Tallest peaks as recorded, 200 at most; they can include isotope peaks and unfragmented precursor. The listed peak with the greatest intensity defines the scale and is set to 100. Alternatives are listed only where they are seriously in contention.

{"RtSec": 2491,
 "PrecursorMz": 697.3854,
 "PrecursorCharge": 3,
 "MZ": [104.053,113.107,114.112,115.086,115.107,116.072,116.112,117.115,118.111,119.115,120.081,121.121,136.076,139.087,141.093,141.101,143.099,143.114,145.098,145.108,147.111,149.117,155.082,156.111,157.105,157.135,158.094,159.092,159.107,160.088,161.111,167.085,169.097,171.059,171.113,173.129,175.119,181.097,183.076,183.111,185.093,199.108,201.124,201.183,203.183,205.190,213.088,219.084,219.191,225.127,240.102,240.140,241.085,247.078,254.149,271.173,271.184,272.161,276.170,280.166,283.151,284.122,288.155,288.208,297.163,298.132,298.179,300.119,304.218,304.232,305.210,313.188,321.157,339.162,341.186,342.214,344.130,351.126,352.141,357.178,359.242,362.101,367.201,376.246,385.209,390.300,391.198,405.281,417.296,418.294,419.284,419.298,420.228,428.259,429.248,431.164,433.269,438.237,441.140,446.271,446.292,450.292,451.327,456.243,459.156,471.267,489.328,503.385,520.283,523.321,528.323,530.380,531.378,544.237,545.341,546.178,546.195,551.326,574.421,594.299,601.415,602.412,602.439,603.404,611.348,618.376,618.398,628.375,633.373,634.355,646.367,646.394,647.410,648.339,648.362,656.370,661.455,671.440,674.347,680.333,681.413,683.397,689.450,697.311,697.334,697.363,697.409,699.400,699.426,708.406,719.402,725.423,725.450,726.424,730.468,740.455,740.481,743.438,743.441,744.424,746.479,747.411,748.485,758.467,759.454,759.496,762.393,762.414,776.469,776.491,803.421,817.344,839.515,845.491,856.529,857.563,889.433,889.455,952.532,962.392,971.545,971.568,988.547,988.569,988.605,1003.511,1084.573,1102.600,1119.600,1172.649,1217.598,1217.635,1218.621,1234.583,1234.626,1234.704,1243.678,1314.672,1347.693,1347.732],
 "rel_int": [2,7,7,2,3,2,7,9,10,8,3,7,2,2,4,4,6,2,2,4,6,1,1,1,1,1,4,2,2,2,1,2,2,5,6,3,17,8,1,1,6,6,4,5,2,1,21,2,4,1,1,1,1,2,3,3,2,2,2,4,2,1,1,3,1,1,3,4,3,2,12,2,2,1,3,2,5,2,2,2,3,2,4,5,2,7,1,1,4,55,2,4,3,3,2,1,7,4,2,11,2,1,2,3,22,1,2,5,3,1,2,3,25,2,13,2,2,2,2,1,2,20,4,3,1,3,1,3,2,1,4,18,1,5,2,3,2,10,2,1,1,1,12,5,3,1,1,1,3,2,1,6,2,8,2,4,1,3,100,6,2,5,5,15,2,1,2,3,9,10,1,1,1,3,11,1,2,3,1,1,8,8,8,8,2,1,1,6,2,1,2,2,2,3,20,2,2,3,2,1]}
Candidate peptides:
1. (+304.21)-IIASSPDMDLPTVSALR - very strong, 99%
Elemental formula: C84[13C]7H156N23[15N]O29S
Theoretical neutral mass: 2089.1396 Da
Intensity explained: 65%
Bond coverage: 16 of 16
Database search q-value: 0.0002
From protein: Pyrroline-5-carboxylate reductase 2 (Pycr2, Q922Q4)
Species: Mus musculus
Peak assignments: 104.053 = immonium M, 113.107 = reporter, 114.112 = reporter, 115.107 = reporter, 116.112 = reporter, 117.115 = reporter, 118.111 = reporter, 119.115 = reporter, 121.121 = reporter, 158.094 = y1-NH3, 171.113 = PT-CO internal, 173.129 = TV-CO internal, 175.119 = y1, 181.097 = PT-H2O internal, 185.093 = SP internal, 199.108 = PT internal, 201.124 = TV internal, 213.088 = PD internal, 254.149 = IAS-H2O internal, 271.173 = y2-NH3, 272.161 = IAS internal, 288.155 = TVS internal, 288.208 = y2, 300.119 = SPD internal, 305.210 = cleaved tag, 342.214 = y3-NH3, 344.130 = PDM internal, 359.242 = y3, 362.101 = DMD internal, 385.209 = PTVS internal, 390.300 = a1, 418.294 = b1, 419.298 = b1 M+1, 428.259 = y4-H2O, 429.248 = y4-NH3, 446.271 = y4, 456.243 = PTVSA internal, 459.156 = PDMD internal, 503.385 = a2, 528.323 = y5-NH3, 531.378 = b2, 545.341 = y5, 574.421 = a3, 602.412 = b3, 628.375 = y6-H2O, 646.394 = y6, 661.455 = a4, 671.440 = b4-H2O, 689.450 = b4, 725.423 = y7-H2O, 726.424 = y7-NH3, 743.441 = y7, 748.485 = a5, 758.467 = b5-H2O, 776.491 = b5, 839.515 = y8-NH3, 856.529 = y8, 971.545 = y9, 988.569 = b7, 1084.573 = y10-H2O, 1102.600 = y10, 1119.600 = b8, 1217.635 = y11, 1234.626 = b9, 1314.672 = y12, 1347.732 = b10

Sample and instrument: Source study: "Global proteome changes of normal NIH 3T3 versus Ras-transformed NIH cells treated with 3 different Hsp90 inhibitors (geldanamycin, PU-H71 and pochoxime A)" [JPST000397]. Sample species: Mus musculus. Sample details: material: cultured fibroblast cells; time: 24 h treatment; medium: DMEM with 10% fetal bovine serum; mixed in run: normal NIH-3T3 and Ras-transformed NIH-3T3 cells treated with vehicle (DMSO), geldanamycin, PU-H71 or pochoxime A. The proteins underwent trypsin digestion. Spectrometer: TripleTOF 5600.